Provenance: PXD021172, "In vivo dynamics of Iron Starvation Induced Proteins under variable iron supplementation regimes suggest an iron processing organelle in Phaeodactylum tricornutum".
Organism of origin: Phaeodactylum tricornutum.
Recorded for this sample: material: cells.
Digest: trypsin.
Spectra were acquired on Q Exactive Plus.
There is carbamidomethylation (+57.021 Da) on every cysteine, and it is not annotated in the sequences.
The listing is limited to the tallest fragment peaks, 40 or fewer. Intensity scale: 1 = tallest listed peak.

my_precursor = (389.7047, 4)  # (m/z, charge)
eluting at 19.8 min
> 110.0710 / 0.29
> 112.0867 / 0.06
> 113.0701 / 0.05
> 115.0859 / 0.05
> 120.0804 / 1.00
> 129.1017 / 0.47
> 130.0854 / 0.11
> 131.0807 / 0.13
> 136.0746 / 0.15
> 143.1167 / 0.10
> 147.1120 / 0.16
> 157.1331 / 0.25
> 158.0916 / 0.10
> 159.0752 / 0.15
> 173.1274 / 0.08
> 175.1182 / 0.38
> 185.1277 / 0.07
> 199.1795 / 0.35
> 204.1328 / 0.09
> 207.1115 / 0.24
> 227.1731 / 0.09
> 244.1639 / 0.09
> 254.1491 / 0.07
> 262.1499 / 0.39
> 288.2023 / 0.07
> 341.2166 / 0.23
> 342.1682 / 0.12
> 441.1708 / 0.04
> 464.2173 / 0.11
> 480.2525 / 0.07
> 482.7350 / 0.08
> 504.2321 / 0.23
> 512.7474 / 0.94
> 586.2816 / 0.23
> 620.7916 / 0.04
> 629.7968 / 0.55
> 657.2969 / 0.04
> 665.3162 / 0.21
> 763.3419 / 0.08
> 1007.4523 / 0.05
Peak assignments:
y1: 175.1182
y2: 262.1499
y5: 657.2969
y7(2+): 464.2173
y8(2+): 512.7474
y8(3+): 342.1682
y9(2+): 586.2816
y10(2+): 629.7968
y11(2+): 665.3162
b2: 227.1731
y1-17: 158.0916
y8-17: 1007.4523
y8-17(2+): 504.2321
y10-18(2+): 620.7916
a2: 199.1795
int(AS-28): 131.0807
int(LA-28): 157.1331
int(AS): 159.0752
int(LA): 185.1277
int(PNRHEE): 763.3419
Imm-H: 110.0710
Imm-R-17: 112.0867
Imm-F: 120.0804
Match: LLASFPNRHEESR [0.99]
Modifications: none; Calculated mass: 1554.7903 Da; Mass error: -0.4 ppm; Backbone bonds with an ion: 8 of 12; Protein's organism: Phaeodactylum tricornutum; Residues whose order the peaks leave open: N7-R8, H9-E11